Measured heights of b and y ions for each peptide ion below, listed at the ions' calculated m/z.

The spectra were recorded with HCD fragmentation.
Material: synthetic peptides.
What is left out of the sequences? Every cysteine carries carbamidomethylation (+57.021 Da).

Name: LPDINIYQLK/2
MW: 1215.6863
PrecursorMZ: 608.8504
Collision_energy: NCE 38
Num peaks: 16
147.113 48 y1
211.144 22 b2
260.197 64 y2
326.171 100 b3
388.255 43 y3
551.319 98 y4
552.308 53 y9++
553.298 48 b5
664.403 29 y5
666.382 9 b6
778.446 54 y6
829.445 2 b7
891.530 37 y7
957.504 3 b8
1006.557 54 y8
1103.609 14 y9

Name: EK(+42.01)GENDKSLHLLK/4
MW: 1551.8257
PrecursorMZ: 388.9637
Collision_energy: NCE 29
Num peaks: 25
147.113 65 y1
187.144 4 y3++
255.674 26 y4++
260.197 46 y2
280.188 2 y7+++
300.155 7 b2
312.216 4 y5++
318.531 6 y8+++
355.732 28 y6++
356.545 14 y9+++
357.177 1 b3
373.281 46 y3
399.559 8 y10+++
418.566 100 y11+++
419.779 27 y7++
475.268 6 y12+++
477.293 35 y8++
510.340 30 y4
534.314 55 y9++
598.835 2 y10++
623.424 10 y5
627.346 14 y11++
710.456 34 y6
838.551 8 y7
953.578 2 y8

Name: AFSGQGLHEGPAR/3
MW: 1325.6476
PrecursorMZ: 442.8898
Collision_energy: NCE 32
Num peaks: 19
175.119 13 y1
219.113 22 b2
306.145 2 b3
333.670 34 y6++
343.209 7 y3
390.212 5 y7++
400.230 55 y4
418.722 20 y8++
482.752 5 y9++
511.262 38 y10++
529.273 47 y5
548.246 2 b6
554.778 100 y11++
628.313 6 y12++
666.332 60 y6
779.416 9 y7
836.437 31 y8
964.496 2 y9
1021.517 1 y10

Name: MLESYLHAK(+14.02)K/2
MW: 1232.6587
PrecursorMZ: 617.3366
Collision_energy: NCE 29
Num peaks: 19
147.113 6 y1
245.132 50 b2
289.223 9 y2
360.261 13 y3
374.174 14 b3
430.753 10 y7++
461.206 2 b4
495.274 34 y8++
497.319 24 y4
551.816 37 y9++
610.404 24 y5
624.270 2 b5
773.467 19 y6
860.499 58 y7
874.413 3 b7
945.450 6 b8
989.541 100 y8
1087.560 6 b9
1102.625 17 y9

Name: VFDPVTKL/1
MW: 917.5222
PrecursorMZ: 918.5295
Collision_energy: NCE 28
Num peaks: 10
260.197 10 y2
361.245 26 y3
362.171 15 b3
459.224 14 b4
460.313 4 y4
557.366 100 y5
558.292 21 b5
659.340 32 b6
672.393 9 y6
787.435 9 b7

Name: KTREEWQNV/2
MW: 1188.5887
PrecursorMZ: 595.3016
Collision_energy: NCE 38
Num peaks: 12
118.086 17 y1
232.129 29 y2
386.251 19 b3
415.711 38 b6++
479.741 23 b7++
515.294 15 b4
644.336 100 b5
830.416 80 b6
958.474 71 b7
960.453 7 y7
1061.501 22 y8
1072.517 14 b8

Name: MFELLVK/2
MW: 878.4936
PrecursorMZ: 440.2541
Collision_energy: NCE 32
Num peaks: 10
147.113 37 y1
246.181 53 y2
279.116 18 b2
359.265 31 y3
374.734 2 y6++
408.159 11 b3
472.349 37 y4
521.243 4 b4
601.392 75 y5
748.460 100 y6

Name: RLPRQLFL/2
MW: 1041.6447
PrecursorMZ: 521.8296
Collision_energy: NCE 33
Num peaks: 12
132.102 37 y1
262.177 27 b4++
270.192 23 b2
279.170 58 y2
326.206 30 b5++
367.245 4 b3
382.748 25 b6++
392.254 5 y3
456.282 38 b7++
523.346 26 b4
773.467 100 y6
886.551 60 y7

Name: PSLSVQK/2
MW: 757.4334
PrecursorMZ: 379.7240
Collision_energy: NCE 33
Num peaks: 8
147.113 100 y1
185.092 26 b2
275.171 36 y2
298.176 6 b3
461.272 24 y4
574.356 17 y5
612.335 6 b6
661.388 54 y6